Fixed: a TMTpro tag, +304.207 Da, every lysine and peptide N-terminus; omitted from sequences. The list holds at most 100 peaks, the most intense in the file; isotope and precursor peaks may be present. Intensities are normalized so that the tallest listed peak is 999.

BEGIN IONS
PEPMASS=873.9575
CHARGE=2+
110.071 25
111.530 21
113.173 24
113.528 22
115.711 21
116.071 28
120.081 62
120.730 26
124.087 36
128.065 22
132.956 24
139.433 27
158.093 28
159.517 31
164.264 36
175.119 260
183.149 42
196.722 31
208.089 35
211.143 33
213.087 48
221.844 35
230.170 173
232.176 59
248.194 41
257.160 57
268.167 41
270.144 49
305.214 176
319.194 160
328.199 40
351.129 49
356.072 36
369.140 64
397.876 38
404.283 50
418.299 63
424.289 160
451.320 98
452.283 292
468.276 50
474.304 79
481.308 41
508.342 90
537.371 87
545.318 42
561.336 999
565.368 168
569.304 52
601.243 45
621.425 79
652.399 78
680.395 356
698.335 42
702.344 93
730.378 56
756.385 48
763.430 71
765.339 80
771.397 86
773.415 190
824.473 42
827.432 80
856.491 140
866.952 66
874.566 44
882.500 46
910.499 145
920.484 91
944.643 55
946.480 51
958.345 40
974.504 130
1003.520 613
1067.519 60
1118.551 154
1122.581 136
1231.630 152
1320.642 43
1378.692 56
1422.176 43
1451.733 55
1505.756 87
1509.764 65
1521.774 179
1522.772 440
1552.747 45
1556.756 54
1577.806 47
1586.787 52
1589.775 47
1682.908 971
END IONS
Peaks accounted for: 561.336: y5, 1003.520: y9-CH4SO, 680.395: b3, 452.283: b1, 175.119: y1, 773.415: y7, 305.214: cleaved tag, 565.368: b2, 424.289: a1, 1118.551: y10-CH4SO, 1231.630: y11-CH4SO, 910.499: b5-CH4SO, 1122.581: b7-CH4SO, 974.504: b5, 920.484: y8, 537.371: a2, 827.432: b4, 474.304: y4, 652.399: a3, 763.430: b4-CH4SO, 120.081: imm. F, 1067.519: y9, 257.160: y2-NH3, 756.385: y7-NH3, 158.093: y1-NH3
Plausible peptides:
1. FIDM[Oxidation]FPDSSLVR, 99%
Mods: oxidation on M4 | Elemental formula: C73[13C]7H124N16[15N]2O23S | Precursor mass error: +1.2 ppm | Matched intensity: 49% | Backbone bonds with an ion: 8 of 11 | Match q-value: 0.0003 | Protein: ATP-dependent RNA helicase SUPV3L1, mitochondrial (Supv3l1, Q80YD1) | Species: Mus musculus | Observed mass: 1745.900 Da

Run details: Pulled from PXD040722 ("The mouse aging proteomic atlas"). The sample was obtained from Mus musculus. The sample: strain: C57BL/6J; genotype: wild type; mixed in run: ages 6, 15, 24 and 30 months. Proteolysis: trypsin. The spectra were recorded on Orbitrap Fusion Lumos.